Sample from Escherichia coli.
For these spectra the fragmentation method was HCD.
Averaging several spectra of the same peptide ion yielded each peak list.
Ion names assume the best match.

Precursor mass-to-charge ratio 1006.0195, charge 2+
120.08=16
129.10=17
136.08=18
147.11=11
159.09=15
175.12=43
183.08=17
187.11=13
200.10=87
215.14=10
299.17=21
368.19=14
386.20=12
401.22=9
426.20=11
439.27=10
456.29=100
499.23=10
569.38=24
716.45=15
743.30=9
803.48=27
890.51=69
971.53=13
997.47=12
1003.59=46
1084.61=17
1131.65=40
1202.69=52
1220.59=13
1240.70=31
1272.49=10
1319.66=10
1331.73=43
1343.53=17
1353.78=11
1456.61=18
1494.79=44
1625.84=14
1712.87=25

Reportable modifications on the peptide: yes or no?
No.

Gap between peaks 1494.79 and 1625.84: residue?
gap=131.05; residue=methionine (M); residue mass=131.04

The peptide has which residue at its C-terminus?
Arginine, symbol R.

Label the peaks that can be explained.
{"175.12": "y1", "456.29": "y4", "569.38": "y5", "716.45": "y6", "803.48": "y7", "890.51": "y8", "1003.59": "y9", "1131.65": "y10", "1202.69": "y11", "1331.73": "y12", "1494.79": "y13", "1625.84": "y14", "1712.87": "y15", "200.10": "b2", "299.17": "b3", "386.20": "b4", "439.27": "y4-NH3", "183.08": "b2-NH3", "368.19": "b4-H2O", "499.23": "b5-H2O", "187.11": "internal VS", "120.08": "imm. F", "136.08": "imm. Y"}

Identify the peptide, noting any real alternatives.
AQVSMYEAQLSSFLPAIR
Probability correct: 0.99
Close rivals: -

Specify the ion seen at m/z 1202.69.
m/z 1202.69 corresponds to y11, i.e. the last 11 residues (AQLSSFLPAIR), charge 1+.

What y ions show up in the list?
y1, y4, y5, y6, y7, y8, y9, y10, y11, y12, y13, y14 and y15.